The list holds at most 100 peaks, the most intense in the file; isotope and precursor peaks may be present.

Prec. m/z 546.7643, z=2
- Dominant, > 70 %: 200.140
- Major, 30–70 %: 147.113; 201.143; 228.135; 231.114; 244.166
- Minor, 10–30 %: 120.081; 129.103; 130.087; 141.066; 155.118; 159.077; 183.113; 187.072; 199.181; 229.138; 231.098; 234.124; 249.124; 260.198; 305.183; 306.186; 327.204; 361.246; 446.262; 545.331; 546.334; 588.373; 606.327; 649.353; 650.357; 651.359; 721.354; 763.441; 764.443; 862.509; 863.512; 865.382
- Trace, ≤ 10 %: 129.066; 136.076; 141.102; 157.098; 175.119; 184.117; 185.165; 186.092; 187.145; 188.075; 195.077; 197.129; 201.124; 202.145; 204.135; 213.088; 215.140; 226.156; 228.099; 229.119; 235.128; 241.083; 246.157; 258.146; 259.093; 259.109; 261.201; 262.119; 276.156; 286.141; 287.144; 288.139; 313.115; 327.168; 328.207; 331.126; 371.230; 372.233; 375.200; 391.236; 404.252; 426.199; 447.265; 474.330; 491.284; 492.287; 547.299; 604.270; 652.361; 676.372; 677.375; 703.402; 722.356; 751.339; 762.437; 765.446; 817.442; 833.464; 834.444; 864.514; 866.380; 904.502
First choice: EEIDTNFPK
Confidence: very high, 99%
Modifications: none
Formula: C48H73N11O18
Error: +0.5 ppm
Share of listed intensity explained: 19%
Bonds covered: 6 of 8
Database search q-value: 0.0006
Protein: V-type ATP synthase alpha chain (ntpA, D5RFM7)
Position in protein: 445-453
Protein's organism: Fusobacterium nucleatum
Measured neutral mass: 1091.514 Da
Annotation:
m/z 147.113: y1
m/z 244.166: y2
m/z 391.236: y3
m/z 606.327: y5
m/z 721.354: y6
m/z 834.444: y7
m/z 259.093: b2
m/z 129.103: y1-H2O
m/z 130.087: y1-NH3
m/z 226.156: y2-H2O
m/z 241.083: b2-H2O
m/z 231.098: a2
m/z 120.081: imm(F)
m/z 722.356: y6 iso1

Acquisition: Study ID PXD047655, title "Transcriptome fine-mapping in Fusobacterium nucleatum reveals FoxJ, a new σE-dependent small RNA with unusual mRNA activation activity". The sample derives from Fusobacterium nucleatum subsp. nucleatum ATCC 23726. Sample conditions: strain: ATCC 23726; material: cells; genome: NZ_CP028109.1. The digestion used trypsin. Instrument: Orbitrap Fusion (fragmentation by HCD).